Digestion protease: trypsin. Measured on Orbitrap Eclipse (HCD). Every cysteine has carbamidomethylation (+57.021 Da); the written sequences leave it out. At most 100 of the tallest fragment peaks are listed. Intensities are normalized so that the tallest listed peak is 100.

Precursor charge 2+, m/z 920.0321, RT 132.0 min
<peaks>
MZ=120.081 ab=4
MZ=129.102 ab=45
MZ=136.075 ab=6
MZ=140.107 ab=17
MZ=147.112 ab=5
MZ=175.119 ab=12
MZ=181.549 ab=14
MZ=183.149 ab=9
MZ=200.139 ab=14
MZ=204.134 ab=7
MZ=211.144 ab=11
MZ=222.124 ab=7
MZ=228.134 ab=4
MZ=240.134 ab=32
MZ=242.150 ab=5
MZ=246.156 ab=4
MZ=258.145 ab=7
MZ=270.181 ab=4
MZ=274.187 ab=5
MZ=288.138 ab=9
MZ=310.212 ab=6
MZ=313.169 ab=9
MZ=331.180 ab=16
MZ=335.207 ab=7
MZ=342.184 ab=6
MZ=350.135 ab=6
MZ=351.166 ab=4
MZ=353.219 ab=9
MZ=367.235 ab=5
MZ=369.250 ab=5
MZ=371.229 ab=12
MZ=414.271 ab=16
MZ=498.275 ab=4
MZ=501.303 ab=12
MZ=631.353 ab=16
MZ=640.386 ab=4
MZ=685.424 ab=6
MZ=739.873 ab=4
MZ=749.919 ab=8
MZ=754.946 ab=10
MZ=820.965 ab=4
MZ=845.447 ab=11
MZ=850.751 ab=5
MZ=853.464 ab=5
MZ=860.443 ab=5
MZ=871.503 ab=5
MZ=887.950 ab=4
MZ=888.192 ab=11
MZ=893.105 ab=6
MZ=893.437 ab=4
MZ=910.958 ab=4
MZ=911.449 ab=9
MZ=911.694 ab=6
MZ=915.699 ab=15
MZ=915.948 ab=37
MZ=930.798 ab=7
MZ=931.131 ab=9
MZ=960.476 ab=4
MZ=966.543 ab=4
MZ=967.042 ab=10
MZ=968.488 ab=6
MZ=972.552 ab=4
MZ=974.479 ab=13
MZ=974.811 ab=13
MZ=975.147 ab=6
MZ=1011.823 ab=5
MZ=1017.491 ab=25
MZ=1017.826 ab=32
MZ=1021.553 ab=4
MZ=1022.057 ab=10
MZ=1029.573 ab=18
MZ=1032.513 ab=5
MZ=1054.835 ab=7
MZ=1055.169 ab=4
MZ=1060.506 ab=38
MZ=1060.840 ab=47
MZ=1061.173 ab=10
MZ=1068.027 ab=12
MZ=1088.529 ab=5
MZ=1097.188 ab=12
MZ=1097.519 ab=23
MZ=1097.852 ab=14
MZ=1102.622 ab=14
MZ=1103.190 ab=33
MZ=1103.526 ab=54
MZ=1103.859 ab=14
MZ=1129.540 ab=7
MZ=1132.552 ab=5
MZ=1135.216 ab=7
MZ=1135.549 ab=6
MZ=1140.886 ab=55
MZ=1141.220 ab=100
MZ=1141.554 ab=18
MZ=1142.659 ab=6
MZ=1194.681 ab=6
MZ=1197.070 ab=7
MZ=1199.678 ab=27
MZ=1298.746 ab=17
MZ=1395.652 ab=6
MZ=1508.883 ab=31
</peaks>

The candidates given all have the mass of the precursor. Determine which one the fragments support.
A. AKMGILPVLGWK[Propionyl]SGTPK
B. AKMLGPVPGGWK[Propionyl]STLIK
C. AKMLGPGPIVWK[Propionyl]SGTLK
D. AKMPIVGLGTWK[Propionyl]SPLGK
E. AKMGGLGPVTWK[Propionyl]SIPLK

Option D. Totals of matched b and y ions: 6 for A, 6 for B, 5 for C, 16 for D and 5 for E.

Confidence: 90%
Fragment matches:
* 147.112 = y1
* 204.134 = y2
* 414.271 = y4
* 501.303 = y5
* 685.424 = y6
* 871.503 = y7
* 972.552 = y8
* 1029.573 = y9
* 1142.659 = y10
* 1199.678 = y11
* 1298.746 = y12
* 1508.883 = y14
* 754.946 = y14^2
* 200.139 = b2
* 331.180 = b3
* 640.386 = b6
* 129.102 = y1-H2O
* 313.169 = b3-H2O